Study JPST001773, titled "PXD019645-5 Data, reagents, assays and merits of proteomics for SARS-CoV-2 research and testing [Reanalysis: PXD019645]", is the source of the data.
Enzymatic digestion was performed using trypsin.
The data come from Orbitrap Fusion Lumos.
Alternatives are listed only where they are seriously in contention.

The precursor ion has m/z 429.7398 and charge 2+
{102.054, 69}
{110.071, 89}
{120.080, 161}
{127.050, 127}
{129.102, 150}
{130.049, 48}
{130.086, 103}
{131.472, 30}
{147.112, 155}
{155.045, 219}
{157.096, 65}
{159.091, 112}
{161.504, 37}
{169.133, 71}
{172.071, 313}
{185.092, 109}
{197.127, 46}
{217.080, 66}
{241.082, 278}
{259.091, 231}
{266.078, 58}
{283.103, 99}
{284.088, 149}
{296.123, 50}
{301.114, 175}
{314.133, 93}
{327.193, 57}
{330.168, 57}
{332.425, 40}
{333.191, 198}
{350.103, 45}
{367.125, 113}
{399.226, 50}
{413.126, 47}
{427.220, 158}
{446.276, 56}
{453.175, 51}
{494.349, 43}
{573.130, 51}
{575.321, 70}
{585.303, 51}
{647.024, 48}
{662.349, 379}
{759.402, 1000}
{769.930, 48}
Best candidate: VPSELWK
Probability correct: 0.99
Modifications: none
Neutral mass: 857.465 Da
Stretches of unproven order: none
What each peak is:
- 102.054: immonium E
- 129.102: y1-H2O
- 130.086: y1-NH3
- 147.112: y1
- 159.091: immonium W
- 169.133: a2
- 197.127: b2
- 296.123: PSE-H2O internal
- 314.133: PSE internal
- 330.168: SEL internal
- 333.191: y2
- 427.220: PSEL internal
- 446.276: y3
- 575.321: y4
- 662.349: y5
- 759.402: y6